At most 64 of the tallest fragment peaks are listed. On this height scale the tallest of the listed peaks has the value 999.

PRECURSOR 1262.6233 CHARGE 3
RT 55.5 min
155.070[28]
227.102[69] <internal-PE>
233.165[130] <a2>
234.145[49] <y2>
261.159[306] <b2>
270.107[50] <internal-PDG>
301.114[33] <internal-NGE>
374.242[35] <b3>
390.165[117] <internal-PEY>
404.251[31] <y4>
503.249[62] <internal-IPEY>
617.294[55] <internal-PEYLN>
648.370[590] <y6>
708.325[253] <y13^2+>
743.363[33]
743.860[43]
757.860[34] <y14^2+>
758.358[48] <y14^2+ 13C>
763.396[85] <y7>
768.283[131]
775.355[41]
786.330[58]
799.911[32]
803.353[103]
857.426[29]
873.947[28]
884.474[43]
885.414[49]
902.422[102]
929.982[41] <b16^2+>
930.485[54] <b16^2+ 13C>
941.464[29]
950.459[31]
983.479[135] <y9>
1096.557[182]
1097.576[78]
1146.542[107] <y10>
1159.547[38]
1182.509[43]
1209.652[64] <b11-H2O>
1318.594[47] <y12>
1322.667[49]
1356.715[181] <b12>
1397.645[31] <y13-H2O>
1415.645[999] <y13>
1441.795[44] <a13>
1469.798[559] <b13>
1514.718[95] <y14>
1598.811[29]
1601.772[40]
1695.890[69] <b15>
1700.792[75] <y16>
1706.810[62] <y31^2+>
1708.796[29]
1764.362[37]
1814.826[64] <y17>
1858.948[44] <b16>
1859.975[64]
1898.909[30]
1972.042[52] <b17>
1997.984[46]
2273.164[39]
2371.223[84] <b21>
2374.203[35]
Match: IFLPDGLLDRSEIPEYLNGEVPGDYGYDPFGLSK, almost certain, 99%
Monoisotopic mass: 3784.8512 Da; Share of listed intensity explained: 76%; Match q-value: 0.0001; Stretches of unproven order: I1-F2, P4-E12, P14-E15, G19-E20, G23-D24, G26-Y27, P29-F30, G31-L32, S33-K34

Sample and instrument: The sample under study is from Nicotiana benthamiana. The digest was prepared with trypsin. The peptide ions were fragmented by HCD; the mass spectrometer was Q Exactive.